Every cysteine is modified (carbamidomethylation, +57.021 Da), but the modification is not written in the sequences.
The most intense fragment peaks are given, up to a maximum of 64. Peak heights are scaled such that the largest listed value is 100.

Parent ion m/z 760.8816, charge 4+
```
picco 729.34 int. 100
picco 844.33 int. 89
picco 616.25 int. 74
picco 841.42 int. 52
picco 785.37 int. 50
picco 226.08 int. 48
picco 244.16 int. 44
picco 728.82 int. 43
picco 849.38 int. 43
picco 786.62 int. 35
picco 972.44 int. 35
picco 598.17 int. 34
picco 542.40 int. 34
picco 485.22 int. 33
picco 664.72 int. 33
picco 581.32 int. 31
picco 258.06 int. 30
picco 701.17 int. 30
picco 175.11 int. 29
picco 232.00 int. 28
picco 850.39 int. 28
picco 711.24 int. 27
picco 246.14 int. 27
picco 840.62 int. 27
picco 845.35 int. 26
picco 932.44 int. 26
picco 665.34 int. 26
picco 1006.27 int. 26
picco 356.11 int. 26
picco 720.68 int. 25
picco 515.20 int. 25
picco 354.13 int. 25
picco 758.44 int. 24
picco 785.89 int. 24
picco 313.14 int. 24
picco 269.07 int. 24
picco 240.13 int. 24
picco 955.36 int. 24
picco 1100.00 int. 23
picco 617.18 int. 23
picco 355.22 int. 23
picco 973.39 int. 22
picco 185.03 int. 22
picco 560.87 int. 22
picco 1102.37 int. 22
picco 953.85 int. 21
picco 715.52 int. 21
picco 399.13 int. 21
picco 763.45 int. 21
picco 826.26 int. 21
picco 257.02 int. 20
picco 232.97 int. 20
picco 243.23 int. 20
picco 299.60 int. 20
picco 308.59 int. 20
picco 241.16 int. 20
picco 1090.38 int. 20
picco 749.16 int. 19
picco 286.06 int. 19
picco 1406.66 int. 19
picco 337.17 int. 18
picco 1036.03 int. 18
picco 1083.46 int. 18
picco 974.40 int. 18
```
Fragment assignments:
246.14 y(2)
664.72 y(11)++
728.82 y(12)++
785.37 y(13)++
849.38 y(14)++
286.06 b(2)
515.20 b(4)
616.25 b(5)
308.59 b(5)++
729.34 b(6)
844.33 b(7)
932.44 b(23)+++
485.22 y(4)-NH3
269.07 b(2)-NH3
598.17 b(5)-H2O
711.24 b(6)-H2O
826.26 b(7)-H2O
1083.46 b(9)-H2O
258.06 a(2)
356.11 y(3)-H2O or b(6)-H2O++
955.36 b(8)-NH3 or y(8)-NH3
972.44 y(8) or b(8)
617.18 b(5) 13C
845.35 b(7) 13C
Putative peptide: ERTQTLDQENQQLQDQLRDAQQQVK (secure)
Chemical formula: C123H206N42O48
Explained intensity: 46%
Backbone bonds with an ion: 10 of 24
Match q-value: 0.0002
Protein match: Kinesin-like protein KIFC1 (KIFC1, Q9BW19)
Residues: 155-179
Species: Homo sapiens
Neutral mass: 3039.497 Da

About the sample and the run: The sample originates from Homo sapiens. Recorded for this sample: strain: U2OS; material: cell lysate immunoprecipitate; treatment: untreated control; antibody: control IgG; extract: immunoprecipitation, on-bead digestion. The digesting enzyme was trypsin. How were the spectra acquired? On Orbitrap Fusion Lumos, using HCD. Expect fragment mass errors of up to 0.5 m/z.